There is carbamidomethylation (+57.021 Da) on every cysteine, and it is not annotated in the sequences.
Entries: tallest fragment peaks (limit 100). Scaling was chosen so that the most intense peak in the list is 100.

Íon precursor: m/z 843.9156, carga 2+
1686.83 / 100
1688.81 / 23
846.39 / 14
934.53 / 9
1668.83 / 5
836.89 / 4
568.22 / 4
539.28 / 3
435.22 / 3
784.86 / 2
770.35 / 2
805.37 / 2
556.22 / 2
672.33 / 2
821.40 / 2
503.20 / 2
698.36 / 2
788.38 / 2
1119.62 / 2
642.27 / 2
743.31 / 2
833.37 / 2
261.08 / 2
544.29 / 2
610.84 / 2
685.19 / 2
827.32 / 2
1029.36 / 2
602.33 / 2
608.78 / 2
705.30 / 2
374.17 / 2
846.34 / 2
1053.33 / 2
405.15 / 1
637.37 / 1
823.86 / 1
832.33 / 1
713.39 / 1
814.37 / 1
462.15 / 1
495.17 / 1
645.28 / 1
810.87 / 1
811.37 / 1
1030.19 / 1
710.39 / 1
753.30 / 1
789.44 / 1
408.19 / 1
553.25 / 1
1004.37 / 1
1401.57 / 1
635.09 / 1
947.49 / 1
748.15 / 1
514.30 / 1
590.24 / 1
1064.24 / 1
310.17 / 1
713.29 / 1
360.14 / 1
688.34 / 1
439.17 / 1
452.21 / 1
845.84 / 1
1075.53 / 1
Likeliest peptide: TSDYTGQPKAVQTYK - probable
PTMs: none; Calculated mass: 1685.8261 Da; Precursor mass error: -5.6 ppm; Protein match: TonB-dependent receptor (CCNA_02910, A0A0H3CBS1)
Annotated peaks:
310.17	y2
539.28	y4
568.22	b5
602.33	y11-NH3²⁺
610.84	y11²⁺
753.30	b7
832.33	b8-H2O
934.53	y8
1119.62	y10
1686.83	precursor

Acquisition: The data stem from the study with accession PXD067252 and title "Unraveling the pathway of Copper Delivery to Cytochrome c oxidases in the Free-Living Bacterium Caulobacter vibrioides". Organism(s): Caulobacter vibrioides NA1000. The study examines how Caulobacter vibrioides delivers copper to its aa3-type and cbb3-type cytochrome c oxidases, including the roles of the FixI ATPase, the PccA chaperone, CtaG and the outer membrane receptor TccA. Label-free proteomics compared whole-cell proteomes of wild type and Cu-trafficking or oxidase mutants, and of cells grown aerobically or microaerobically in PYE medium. Recorded for this sample: strain: NA1000; material: whole cells. The proteins had been digested by trypsin. Instrument of acquisition: timsTOF Pro.